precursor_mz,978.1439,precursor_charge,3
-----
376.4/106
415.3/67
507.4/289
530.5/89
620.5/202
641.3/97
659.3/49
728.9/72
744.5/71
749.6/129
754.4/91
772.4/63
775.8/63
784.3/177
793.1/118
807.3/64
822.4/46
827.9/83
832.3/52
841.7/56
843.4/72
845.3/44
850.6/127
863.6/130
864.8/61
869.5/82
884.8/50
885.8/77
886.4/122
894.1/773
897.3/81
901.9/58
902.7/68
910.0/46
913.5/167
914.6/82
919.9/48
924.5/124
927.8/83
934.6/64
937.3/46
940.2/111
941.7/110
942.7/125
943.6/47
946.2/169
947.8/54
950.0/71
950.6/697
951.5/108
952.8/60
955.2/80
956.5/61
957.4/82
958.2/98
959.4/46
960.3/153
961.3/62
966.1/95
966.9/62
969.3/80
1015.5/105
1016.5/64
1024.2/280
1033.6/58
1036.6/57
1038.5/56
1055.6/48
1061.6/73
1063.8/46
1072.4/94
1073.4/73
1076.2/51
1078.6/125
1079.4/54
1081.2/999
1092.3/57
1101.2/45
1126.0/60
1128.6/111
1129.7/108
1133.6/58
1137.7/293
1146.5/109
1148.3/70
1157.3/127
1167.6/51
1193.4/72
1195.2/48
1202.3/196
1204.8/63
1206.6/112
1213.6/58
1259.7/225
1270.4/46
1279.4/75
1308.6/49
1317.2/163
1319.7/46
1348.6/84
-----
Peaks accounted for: y1 at 376.4; b4 at 415.3; y2 at 507.4; y3 at 620.5; b6-H2O at 641.3; b6 at 659.3; y4 at 749.6; b7-H2O at 754.4; b7 at 772.4; y11++ at 793.1; y12++ at 850.6; y5 at 863.6; y5 M+1 at 864.8; b8-NH3 at 869.5; b8 at 886.4; y13++ at 894.1; y14-H2O++ at 941.7; y6 at 950.6; y6 M+1 at 951.5; b9-H2O at 1015.5; y15++ at 1024.2; b9 at 1033.6; y7-NH3 at 1061.6; y7 at 1078.6; y16++ at 1081.2; b10-H2O or y17-H2O++ at 1128.6; y17++ at 1137.7; b10 at 1146.5; b20++ at 1157.3; y18++ at 1202.3; y8 at 1206.6; y19++ at 1259.7; y20++ at 1317.2; y9 at 1319.7; b12 at 1348.6
Proposed peptide: IGEDDEINFLSDQHLQQSNEIMK[TMT6plex], probability 99%
Modified residues: a TMT 6/10/11-plex tag on K23
Formula: C122[13C]4H199N32[15N]O45S
Calculated monoisotopic mass: 2931.4123 Da
Intensity explained: 58%
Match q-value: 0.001

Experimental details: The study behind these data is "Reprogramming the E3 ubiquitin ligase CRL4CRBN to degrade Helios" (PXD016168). Origin (species): Homo sapiens. Proteins were digested with trypsin. Mass spectrometer: Orbitrap Fusion Lumos. Fragmentation method: CID. MS2 resolution: low (0.5 m/z tolerance).